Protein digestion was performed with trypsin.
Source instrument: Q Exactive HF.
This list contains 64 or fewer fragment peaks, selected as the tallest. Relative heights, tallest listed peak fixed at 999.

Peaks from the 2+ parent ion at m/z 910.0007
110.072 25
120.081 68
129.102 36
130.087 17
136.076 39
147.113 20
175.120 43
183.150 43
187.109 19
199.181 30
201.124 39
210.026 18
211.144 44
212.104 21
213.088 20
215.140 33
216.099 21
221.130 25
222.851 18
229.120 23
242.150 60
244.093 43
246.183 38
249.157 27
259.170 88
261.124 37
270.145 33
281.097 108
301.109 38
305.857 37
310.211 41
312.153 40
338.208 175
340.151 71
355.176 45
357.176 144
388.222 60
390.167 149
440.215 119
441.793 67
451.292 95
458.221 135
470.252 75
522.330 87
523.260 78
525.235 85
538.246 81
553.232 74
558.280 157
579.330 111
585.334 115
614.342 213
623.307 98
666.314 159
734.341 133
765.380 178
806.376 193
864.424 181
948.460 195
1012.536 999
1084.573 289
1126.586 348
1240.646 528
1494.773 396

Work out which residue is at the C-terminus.
It is lysine (K).

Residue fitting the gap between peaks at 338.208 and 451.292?
The interval measures 113.084 and matches leucine or isoleucine (L/I), residue mass 113.084.

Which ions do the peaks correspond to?
147.113 -> y1, 246.183 -> y2, 522.330 -> y4, 1012.536 -> y8, 1240.646 -> y10, 338.208 -> b3, 451.292 -> b4, 129.102 -> y1-H2O, 130.087 -> y1-NH3, 310.211 -> a3, 357.176 -> internal-LQD, 390.167 -> internal-PYE, 553.232 -> internal-PYEY, 666.314 -> internal-PYEYL, 765.380 -> internal-PYEYLV, 136.076 -> imm Y

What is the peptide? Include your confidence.
[Gln->pyro-Glu]-QLLLQDITPYEYLVK
How sure: 99%
Close rivals: -

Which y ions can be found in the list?
y1, y2, y4, y8 and y10.